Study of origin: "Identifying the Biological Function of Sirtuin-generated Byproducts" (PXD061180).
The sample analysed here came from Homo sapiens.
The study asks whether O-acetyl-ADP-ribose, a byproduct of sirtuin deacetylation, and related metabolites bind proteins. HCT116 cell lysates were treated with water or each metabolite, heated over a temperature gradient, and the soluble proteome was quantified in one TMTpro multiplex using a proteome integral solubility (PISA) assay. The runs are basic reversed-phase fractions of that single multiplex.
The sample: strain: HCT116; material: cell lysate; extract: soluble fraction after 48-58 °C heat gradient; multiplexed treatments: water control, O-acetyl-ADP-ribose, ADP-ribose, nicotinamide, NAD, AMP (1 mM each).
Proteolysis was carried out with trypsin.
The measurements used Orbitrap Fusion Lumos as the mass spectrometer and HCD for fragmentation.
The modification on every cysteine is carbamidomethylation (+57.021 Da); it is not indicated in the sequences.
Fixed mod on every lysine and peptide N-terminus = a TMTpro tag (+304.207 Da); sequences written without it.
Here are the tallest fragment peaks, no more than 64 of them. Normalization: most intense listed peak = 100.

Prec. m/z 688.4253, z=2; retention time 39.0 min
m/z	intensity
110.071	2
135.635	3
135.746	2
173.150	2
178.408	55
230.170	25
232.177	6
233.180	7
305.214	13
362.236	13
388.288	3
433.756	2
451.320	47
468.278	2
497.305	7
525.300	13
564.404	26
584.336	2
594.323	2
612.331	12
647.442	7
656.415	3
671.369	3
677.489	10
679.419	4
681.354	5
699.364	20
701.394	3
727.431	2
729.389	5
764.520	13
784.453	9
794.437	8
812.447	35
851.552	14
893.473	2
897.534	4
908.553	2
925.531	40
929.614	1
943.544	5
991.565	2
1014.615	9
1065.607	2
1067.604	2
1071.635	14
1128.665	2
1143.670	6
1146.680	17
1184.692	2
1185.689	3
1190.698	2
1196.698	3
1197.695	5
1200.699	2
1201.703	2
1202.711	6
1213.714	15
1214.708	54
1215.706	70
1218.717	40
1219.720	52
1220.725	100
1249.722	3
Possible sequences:
* GYSSLLK | 0.99
PTMs: only the fixed ones
Chemical formula: C51[13C]14H108N10[15N]4O17
Calculated mass: 1374.8368 Da
Precursor error: -0.5 ppm
Bond coverage: 6 of 6
Source protein: Probable ATP-dependent RNA helicase DDX5 (DDX5, P17844)
Protein's organism: Homo sapiens
Order taken from the database: none
Fragment ions: y1 (451.320) | y2 (564.404) | y3 (677.489) | y4 (764.520) | y5 (851.552) | y6 (1014.615) | b1 (362.236) | b2 (525.300) | b3 (612.331) | b4 (699.364) | b5 (812.447) | b6 (925.531) | b3-H2O (594.323) | b4-H2O (681.354) | b5-H2O (794.437) | a2 (497.305) | a3 (584.336) | a4 (671.369) | a5 (784.453) | a6 (897.534) | parent-H2O(2+) (679.419) | tag ion (305.214)